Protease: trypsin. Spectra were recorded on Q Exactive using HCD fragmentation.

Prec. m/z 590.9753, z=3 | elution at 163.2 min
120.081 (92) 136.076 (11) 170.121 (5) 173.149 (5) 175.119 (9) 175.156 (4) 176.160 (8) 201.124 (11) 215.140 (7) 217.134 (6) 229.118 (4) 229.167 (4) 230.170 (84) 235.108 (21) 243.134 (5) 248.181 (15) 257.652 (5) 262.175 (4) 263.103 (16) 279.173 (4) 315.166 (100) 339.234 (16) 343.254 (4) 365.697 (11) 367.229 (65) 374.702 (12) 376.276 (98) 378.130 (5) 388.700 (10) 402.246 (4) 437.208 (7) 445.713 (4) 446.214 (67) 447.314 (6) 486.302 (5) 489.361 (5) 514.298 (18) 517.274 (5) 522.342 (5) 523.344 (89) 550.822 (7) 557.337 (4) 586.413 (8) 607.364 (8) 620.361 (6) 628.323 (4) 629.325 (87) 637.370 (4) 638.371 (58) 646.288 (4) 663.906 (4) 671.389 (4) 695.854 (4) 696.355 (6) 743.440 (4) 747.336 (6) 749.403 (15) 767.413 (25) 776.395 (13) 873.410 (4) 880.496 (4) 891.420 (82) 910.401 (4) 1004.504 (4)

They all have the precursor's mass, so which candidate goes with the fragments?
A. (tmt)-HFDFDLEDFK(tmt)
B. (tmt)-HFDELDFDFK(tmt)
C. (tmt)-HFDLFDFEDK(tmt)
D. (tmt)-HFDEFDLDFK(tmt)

Select A ((tmt)-HFDFDLEDFK(tmt)).

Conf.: near certain, 99%
Annotation: {"315.166": "b3++", "376.276": "y1", "120.081": "immonium F", "523.344": "y2", "629.325": "b3", "230.170": "tag ion", "891.420": "b5", "446.214": "b5++", "367.229": "b1", "638.371": "y3", "767.413": "y4", "235.108": "int(FD-CO)", "514.298": "b2", "339.234": "a1", "263.103": "int(FD)", "749.403": "y4-H2O", "776.395": "b4", "201.124": "int(DL-CO)", "388.700": "b4++", "215.140": "int(LE-CO)", "437.208": "b5-H2O++", "620.361": "y3-H2O", "257.652": "b2++", "378.130": "int(DFD)", "243.134": "int(LE)", "486.302": "a2", "880.496": "y5", "262.175": "y2++", "1004.504": "b6", "873.410": "b5-H2O", "229.118": "int(DL)"}